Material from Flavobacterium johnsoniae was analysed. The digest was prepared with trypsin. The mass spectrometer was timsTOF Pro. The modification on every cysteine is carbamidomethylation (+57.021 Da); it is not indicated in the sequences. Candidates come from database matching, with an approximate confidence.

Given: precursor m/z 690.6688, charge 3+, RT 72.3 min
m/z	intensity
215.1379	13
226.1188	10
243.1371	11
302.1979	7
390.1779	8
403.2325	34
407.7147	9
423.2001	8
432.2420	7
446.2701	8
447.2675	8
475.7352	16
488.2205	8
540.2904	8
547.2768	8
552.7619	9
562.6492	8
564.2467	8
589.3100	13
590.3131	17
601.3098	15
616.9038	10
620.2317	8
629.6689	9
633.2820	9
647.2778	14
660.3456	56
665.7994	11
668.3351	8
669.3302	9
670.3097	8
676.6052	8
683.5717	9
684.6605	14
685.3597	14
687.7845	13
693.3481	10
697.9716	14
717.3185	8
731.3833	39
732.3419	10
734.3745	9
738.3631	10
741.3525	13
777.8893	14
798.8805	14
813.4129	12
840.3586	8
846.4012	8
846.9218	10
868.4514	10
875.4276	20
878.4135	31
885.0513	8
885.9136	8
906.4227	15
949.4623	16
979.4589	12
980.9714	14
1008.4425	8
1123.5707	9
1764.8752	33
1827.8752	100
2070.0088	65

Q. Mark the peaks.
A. 215.14 a2 | 243.14 b2 | 403.23 y3 | 423.20 b8^2 | 552.76 b10-NH3^2 | 589.31 y4 | 660.35 y5 | 668.34 y11-H2O^2 | 670.31 b12^2 | 684.66 p-H2O^3 | 717.32 b7 | 731.38 y6 | 732.34 b14-H2O^2 | 734.37 y12^2 | 741.35 b14^2 | 777.89 y13^2 | 813.41 y14^2 | 878.41 y7 | 949.46 y8 | 1827.88 y16 | 2070.01 p

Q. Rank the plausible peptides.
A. LESDASNKYLAM[Oxidation]AAWLDR
Probability correct: 99%
Runners-up: none

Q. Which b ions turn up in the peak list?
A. b2, b7, b8, b12 and b14.